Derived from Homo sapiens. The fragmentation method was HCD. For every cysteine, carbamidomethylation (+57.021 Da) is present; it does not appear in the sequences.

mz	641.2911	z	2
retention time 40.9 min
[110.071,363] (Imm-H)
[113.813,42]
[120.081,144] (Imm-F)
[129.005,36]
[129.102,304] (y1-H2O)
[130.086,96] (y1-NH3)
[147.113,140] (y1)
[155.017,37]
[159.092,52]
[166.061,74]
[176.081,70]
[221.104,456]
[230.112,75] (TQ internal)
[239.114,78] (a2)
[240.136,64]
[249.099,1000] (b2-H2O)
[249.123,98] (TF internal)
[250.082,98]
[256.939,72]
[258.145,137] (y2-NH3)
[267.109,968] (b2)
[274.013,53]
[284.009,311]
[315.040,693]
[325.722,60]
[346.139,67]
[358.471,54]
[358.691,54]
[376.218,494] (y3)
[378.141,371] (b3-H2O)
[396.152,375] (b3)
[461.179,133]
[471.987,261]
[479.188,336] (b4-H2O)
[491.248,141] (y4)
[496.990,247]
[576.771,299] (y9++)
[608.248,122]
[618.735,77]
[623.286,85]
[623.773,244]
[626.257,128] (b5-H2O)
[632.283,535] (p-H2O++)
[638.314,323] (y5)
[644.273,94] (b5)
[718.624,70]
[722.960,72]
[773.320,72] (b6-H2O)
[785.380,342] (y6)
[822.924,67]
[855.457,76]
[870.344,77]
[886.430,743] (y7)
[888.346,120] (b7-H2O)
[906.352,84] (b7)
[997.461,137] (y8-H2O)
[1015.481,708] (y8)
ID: EHETFFDTQK
ID confidence: near certain
Formula: C57H80N14O20
Monoisotopic mass: 1280.5673 Da
Mass error: +0.2 ppm
Cleavages seen: 8 of 9
From protein: Protein FAM221B (FAM221B, A6H8Z2)
Location: 372-381
Precursor neutral mass: 1280.568 Da